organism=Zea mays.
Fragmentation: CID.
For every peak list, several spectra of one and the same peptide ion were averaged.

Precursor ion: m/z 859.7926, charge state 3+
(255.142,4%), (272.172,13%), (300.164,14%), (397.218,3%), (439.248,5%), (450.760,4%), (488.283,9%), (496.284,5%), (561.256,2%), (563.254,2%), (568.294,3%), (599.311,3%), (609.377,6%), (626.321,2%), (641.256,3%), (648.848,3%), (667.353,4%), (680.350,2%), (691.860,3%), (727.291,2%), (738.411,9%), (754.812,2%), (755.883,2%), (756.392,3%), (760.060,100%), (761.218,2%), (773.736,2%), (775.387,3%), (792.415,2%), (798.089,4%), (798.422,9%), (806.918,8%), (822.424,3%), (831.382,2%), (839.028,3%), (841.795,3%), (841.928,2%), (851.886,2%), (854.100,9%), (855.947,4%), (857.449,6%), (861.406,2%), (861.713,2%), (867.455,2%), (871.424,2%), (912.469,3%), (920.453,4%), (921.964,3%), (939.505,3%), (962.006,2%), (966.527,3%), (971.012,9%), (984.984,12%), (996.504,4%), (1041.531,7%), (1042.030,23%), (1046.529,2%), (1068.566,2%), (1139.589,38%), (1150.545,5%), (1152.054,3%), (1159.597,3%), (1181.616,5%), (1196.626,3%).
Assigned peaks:
488.283,y4
996.504,y8
1196.626,y10
691.860,y12²⁺
755.883,y14²⁺
855.947,y16²⁺
920.453,y17²⁺
984.984,y18²⁺
1041.531,y19²⁺
1139.589,y21²⁺
760.060,y21³⁺
300.164,b2
397.218,b3
496.284,b4
609.377,b5
738.411,b6
867.455,b7
966.527,b8
272.172,a2
854.100,parent-NH3³⁺
439.248,internal-PVIE
568.294,internal-PVIEE
667.353,internal-PVIEEV
756.392,y14²⁺ iso1
Suggested sequence: WLPVIEEVTGASVVTHEELPLMK
Match confidence: very high
Calculated monoisotopic mass: 2576.3560 Da; Backbone bonds with an ion: 12 of 22; From protein: Glutathione transferase GST 23 (Q9FQA3); Taxon: Zea mays; Residues the ladder does not order: W1-L2, G10-A11, S12-V13, V14-T15, H16-L19, P20-K23